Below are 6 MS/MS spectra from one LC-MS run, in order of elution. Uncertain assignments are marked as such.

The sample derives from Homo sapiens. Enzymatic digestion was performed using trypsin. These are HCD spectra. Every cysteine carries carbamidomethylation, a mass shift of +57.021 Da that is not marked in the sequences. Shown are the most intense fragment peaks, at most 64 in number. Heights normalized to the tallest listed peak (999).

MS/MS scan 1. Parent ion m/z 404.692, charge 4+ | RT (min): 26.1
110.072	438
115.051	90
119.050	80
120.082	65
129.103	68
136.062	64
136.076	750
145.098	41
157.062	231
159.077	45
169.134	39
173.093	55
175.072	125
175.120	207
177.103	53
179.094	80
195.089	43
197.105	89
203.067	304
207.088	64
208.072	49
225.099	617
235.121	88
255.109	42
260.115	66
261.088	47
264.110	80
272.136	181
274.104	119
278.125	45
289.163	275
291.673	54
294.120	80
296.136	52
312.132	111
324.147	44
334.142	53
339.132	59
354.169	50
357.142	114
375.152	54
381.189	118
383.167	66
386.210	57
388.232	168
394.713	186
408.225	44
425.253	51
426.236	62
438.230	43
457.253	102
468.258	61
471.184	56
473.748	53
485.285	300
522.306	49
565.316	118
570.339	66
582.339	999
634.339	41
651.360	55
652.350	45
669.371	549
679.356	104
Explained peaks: 110.07 imm. H, 136.08 imm. Y, 145.10 int. AT-CO, 159.08 int. AS, 173.09 int. AT, 175.07 a2, 175.12 y1, 197.11 int. SH-CO, 203.07 b2, 207.09 int. SH-H2O, 225.10 int. SH, 272.14 y2-NH3, 274.10 b3, 278.13 int. ASH-H2O, 289.16 y2, 291.67 y5²⁺, 294.12 int. SHS-H2O, 296.14 int. ASH, 312.13 int. SHS, 357.14 b4-H2O, 375.15 b4, 383.17 int. ASHS, 388.23 y3, 394.71 y7-H2O²⁺, 408.23 int. PPVN, 438.23 y8-H2O²⁺, 468.26 y4-NH3, 471.18 b5-H2O, 473.75 y9-H2O²⁺, 485.29 y4, 565.32 y5-NH3, 582.34 y5, 651.36 y6-H2O, 652.35 y6-NH3, 669.37 y6
Match: SDATNYASHSPPVNR, probability 99%
Monoisotopic mass: 1614.7386 Da
Intensity explained: 76%

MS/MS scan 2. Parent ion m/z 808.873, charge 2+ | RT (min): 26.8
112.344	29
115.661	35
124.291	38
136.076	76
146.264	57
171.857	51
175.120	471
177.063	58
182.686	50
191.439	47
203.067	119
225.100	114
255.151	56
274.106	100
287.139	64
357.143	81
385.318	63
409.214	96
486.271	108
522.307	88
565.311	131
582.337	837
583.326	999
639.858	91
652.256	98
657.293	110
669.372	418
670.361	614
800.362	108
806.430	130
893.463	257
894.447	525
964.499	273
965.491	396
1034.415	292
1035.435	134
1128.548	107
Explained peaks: 136.08 imm. Y, 175.12 y1, 203.07 b2, 225.10 int. SH, 274.11 b3, 287.14 int. ATN, 357.14 b4-H2O, 486.27 y4, 583.33 y5, 652.26 b6, 670.36 y6, 800.36 prec-NH3²⁺, 894.45 y8, 965.49 y9, 1034.42 b10, 1128.55 y10
Match: SDATNYASHSPPVN(deam)R, probability 90% / SDATNYASHSPPVNR isolated at M+1, probability 10%
Deamidation and a 13C precursor both add about 1 Da.
Monoisotopic mass: 1615.7227 Da
Intensity explained: 58%

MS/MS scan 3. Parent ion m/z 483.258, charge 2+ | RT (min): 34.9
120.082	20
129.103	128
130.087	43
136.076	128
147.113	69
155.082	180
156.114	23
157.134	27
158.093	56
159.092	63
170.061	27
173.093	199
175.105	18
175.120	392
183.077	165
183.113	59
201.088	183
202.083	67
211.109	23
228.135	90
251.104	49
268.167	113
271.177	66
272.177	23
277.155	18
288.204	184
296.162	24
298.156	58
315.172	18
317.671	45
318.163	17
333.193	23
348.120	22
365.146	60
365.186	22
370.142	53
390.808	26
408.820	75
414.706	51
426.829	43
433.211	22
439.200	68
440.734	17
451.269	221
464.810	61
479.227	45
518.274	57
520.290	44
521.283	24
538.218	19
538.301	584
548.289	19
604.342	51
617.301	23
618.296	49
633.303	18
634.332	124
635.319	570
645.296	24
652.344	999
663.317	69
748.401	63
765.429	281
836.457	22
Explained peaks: 136.08 imm. Y, 158.09 y1-NH3, 173.09 a2, 175.12 y1, 183.08 b2-H2O, 201.09 b2, 202.08 int. NS, 228.14 int. IN, 251.10 int. SY, 271.18 y2-NH3, 277.16 int. YI, 288.20 y2, 296.16 b3-H2O, 317.67 y5-H2O²⁺, 318.16 y5-NH3²⁺, 365.15 int. NSY, 451.27 y3, 520.29 y4-H2O, 538.30 y4, 634.33 y5-H2O, 635.32 y5-NH3, 652.34 y5, 748.40 y6-NH3, 765.43 y6
Match: EAINSYIR, probability 99%
Monoisotopic mass: 964.4978 Da
Intensity explained: 72%

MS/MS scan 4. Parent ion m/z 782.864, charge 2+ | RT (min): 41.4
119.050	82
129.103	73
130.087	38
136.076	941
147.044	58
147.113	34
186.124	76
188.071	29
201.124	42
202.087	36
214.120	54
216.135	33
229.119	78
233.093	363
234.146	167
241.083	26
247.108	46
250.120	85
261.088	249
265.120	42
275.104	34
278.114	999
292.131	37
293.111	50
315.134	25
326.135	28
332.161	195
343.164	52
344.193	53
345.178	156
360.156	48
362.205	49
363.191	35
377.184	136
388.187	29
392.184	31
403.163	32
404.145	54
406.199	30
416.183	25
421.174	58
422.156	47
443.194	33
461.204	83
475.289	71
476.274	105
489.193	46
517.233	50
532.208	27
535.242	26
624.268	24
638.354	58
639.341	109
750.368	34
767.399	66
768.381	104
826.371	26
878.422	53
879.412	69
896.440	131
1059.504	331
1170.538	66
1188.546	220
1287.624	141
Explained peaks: 129.10 y1-H2O, 130.09 y1-NH3, 136.08 imm. Y, 147.11 y1, 186.12 int. NV-CO, 201.12 int. VE-CO, 214.12 int. NV, 216.14 y2-H2O, 229.12 int. VE, 234.15 y2, 250.12 a2, 261.09 b2-NH3, 278.11 b2, 343.16 int. NVE, 344.19 y3-H2O, 345.18 y3-NH3, 360.16 b3-NH3, 362.21 y3, 377.18 b3, 388.19 int. EYL-H2O, 392.18 int. VEY, 404.15 int. EYQ(deam)-H2O, 406.20 int. EYL, 422.16 int. EYQ(deam), 475.29 y4, 535.24 int. Q(deam)EYL, 638.35 y5, 750.37 y6-NH3, 767.40 y6, 878.42 y7-H2O, 879.41 y7-NH3, 896.44 y7, 1059.50 y8, 1170.54 y9-H2O, 1188.55 y9, 1287.62 y10
Match: YNVEYQ(deam)EYLQSK, probability 80% / YNVEYQEYLQ(deam)SK, probability 20%
The fragments leave the site open.

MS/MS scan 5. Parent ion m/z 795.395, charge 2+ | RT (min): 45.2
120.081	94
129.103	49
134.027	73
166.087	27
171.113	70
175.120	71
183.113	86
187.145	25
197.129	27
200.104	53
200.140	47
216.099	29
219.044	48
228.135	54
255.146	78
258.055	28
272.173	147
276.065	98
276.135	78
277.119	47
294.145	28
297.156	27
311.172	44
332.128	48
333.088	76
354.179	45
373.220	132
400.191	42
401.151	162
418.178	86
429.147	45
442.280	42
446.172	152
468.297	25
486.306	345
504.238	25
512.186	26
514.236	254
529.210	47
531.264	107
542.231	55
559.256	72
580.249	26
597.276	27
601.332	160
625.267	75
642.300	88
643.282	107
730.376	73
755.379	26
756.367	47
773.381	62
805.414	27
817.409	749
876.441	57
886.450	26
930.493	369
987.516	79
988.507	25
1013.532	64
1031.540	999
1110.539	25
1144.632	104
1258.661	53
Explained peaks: 171.11 b2, 175.12 y1, 255.15 y2-NH3, 272.17 y2, 276.07 int. CN(deam), 333.09 int. GCN(deam), 373.22 y3, 418.18 a4, 429.15 b4-NH3, 446.17 b4, 468.30 y4-H2O, 486.31 y4, 531.26 a5, 542.23 b5-NH3, 559.26 b5, 601.33 y5, 642.30 b6-H2O, 643.28 b6-NH3, 730.38 y6, 755.38 b7-H2O, 756.37 b7-NH3, 817.41 y7, 930.49 y8, 1013.53 y9-H2O, 1031.54 y9, 1144.63 y10
Match: LGCN(deam)ITISEDITPR, probability 99%
Monoisotopic mass: 1588.7767 Da
Intensity explained: 68%

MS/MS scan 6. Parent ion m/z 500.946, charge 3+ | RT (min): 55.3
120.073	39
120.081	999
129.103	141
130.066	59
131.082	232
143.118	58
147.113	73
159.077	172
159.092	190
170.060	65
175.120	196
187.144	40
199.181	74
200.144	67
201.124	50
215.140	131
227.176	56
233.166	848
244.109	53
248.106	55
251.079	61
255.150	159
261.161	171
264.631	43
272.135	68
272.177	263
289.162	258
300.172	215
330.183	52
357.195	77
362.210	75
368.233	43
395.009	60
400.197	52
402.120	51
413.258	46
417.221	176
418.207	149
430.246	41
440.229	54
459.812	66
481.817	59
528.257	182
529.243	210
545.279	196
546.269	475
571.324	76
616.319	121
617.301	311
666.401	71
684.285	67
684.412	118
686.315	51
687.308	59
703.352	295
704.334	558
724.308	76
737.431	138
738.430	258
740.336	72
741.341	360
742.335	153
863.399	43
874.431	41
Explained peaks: 159.09 imm. W, 175.12 y1, 272.14 y2-NH3, 272.18 a2, 289.16 y2, 300.17 b2, 400.20 y3-NH3, 413.26 b3, 417.22 y3, 528.26 y4-H2O, 529.24 y4-NH3, 546.27 y4, 617.30 y5, 666.40 b6-H2O, 684.41 b6, 686.32 y6-H2O, 687.31 y6-NH3, 704.33 y6, 874.43 y8
Match: WLLLTGISAQ(deam)QNR, probability 55% / WLLLTGISAQQ(deam)NR, probability 45%
The fragments leave the site open.